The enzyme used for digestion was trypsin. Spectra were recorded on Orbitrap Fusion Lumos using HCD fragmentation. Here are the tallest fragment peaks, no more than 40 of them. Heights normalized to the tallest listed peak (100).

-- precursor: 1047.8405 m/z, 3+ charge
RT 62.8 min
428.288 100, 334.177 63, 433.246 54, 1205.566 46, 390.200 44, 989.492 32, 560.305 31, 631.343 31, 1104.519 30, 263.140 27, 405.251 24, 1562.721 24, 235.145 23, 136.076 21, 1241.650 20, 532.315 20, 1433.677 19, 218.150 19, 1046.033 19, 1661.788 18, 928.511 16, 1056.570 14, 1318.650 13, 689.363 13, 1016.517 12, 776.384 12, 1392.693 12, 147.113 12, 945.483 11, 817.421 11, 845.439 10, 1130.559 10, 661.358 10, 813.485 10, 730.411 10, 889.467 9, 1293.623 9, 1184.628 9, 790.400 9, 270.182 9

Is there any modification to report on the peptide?
Yes, it has carbamidomethylation on C17.

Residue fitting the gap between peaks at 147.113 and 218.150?
For a gap of 71.037, the match is alanine (A), with residue mass 71.037.

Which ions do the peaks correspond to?
imm Y = 136.076 | y1 = 147.113 | y2 = 218.150 | VSF internal = 334.177 | y4 = 428.288 | b6 = 689.363 | y8 = 813.485 | b7 = 817.421 | y9 = 928.511 | b8 = 945.483 | b9 = 1016.517 | y10 = 1056.570 | b11 = 1130.559 | y12 = 1184.628 | y13 = 1241.650 | b12 = 1293.623 | b13 = 1392.693

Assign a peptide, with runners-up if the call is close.
#1 NAFDKIQQAGGYVSFNC[Carbamidomethyl]GGAQDANSLPIAK (confidence 99%)

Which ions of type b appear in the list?
b6, b7, b8, b9, b11, b12 and b13.

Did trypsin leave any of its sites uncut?
The enzyme failed to cut after K5, giving a count of 1.

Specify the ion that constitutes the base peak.
m/z 428.288 is assigned as y4, that is, the last 4 residues (PIAK), charge 1+.